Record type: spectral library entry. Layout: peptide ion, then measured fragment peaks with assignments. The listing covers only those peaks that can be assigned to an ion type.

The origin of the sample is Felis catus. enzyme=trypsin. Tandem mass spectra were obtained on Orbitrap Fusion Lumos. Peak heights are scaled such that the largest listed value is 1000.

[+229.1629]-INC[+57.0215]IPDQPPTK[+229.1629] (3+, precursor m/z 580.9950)
376.2749, 1000 [y1+]
230.1695, 747 [tag ion]
671.4276, 482 [y4+]
617.3260, 447 [b3+]
574.3747, 425 [y3+]
336.2172, 386 [y4++]
730.4110, 361 [b4+]
942.4874, 279 [b6+]
287.6910, 172 [y3++]
343.2535, 160 [b1+]
341.1452, 159 [internal-PDQ]
133.0425, 153 [Imm-C(cam)]
477.3230, 142 [y2+]
1070.5460, 141 [b7+]
702.4145, 137 [a4+]
782.4603, 117 [y5-NH3+]
Confidence in the match: 0.99

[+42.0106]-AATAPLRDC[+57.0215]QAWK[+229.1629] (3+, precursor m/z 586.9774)
701.8738, 1000 [y9++]
268.1283, 349 [b3-H2O+]
737.3925, 262 [y10++]
376.2744, 224 [y1+]
562.3528, 193 [y2+]
230.1694, 132 [tag ion]
787.9158, 118 [y11++]
185.0914, 104 [b2+]
633.3896, 103 [y3+]
339.1652, 96 [b4-H2O+]
693.3615, 89 [y9-NH3++]
155.0810, 88 [internal-AT-H2O]
145.0966, 56 [internal-AT-CO]
159.0910, 54 [Imm-W]
286.1387, 46 [b3+]
183.1485, 45 [internal-PL-CO]
653.3486, 37 [y8++]
114.0545, 35 [b1+]
770.3561, 35 [internal-PLRDC[+57.0215]Q]
273.1671, 33 [y2-NH3++]
823.4348, 29 [y12++]
728.8798, 29 [y10-NH3++]
258.1437, 26 [a3+]
173.0918, 26 [internal-AT]
1197.5548, 24 [b11+]
482.2705, 22 [internal-PLRD]
1036.4948, 22 [y6+]
211.1434, 21 [internal-PL]
Confidence in the match: 0.99

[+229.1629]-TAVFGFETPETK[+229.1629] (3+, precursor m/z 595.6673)
705.4116, 1000 [b5+]
703.4161, 873 [y4+]
120.0803, 694 [Imm-F]
477.3224, 667 [y2+]
501.3224, 525 [b3+]
352.2123, 416 [y4++]
606.3643, 387 [y3+]
852.4797, 372 [b6+]
981.5209, 366 [b7+]
376.2748, 298 [y1+]
648.3905, 296 [b4+]
402.2541, 232 [b2+]
230.1694, 173 [tag ion]
824.4846, 171 [a6+]
199.1071, 150 [internal-TP]
343.2072, 124 [y4-H2O++]
1082.5693, 118 [b8+]
227.1019, 114 [internal-PE]
102.0545, 98 [Imm-E]
473.3277, 95 [a3+]
177.1016, 91 [internal-FG-CO]
804.4642, 89 [y5+]
331.2169, 87 [b1+]
588.3544, 85 [y3-H2O+]
953.5236, 70 [a7+]
277.1176, 62 [internal-FE]
402.7363, 58 [y5++]
205.0962, 46 [internal-FG]
374.2590, 44 [a2+]
328.1496, 41 [internal-ETP]
Confidence in the match: 0.99

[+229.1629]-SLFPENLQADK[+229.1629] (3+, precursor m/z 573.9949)
577.3524, 1000 [b3+]
376.2744, 853 [y1+]
562.3373, 638 [y3+]
230.1691, 512 [tag ion]
917.4879, 426 [b6+]
491.3015, 334 [y2+]
545.3110, 286 [y3-NH3+]
430.2847, 286 [b2+]
803.4484, 279 [b5+]
690.3953, 255 [y4+]
341.1440, 210 [internal-PEN]
673.3684, 126 [y4-NH3+]
549.3564, 124 [a3+]
336.6965, 109 [y4-H2O++]
227.1014, 106 [internal-PE]
120.0800, 89 [Imm-F]
199.1064, 77 [internal-PE-CO]
402.2900, 65 [a2+]
1030.5703, 63 [b7+]
317.2014, 60 [b1+]
102.0545, 51 [Imm-E]
Confidence in the match: 0.99

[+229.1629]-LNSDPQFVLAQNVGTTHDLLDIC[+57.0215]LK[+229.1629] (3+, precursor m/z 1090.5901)
659.3547, 1000 [b4+]
884.4659, 478 [b6+]
230.1694, 425 [tag ion]
1031.5365, 419 [b7+]
376.2740, 376 [y1+]
649.3889, 330 [y3+]
762.4702, 290 [y4+]
1130.6033, 290 [b8+]
120.0802, 273 [Imm-F]
877.5009, 259 [y5+]
990.5792, 245 [y6+]
315.2577, 225 [a1+]
1103.6659, 207 [y7+]
343.2524, 184 [b1+]
1314.7321, 153 [b10+]
544.3247, 145 [b3+]
226.1171, 145 [internal-PQ]
457.2965, 132 [b2+]
373.1871, 126 [internal-PQF]
Confidence in the match: 0.99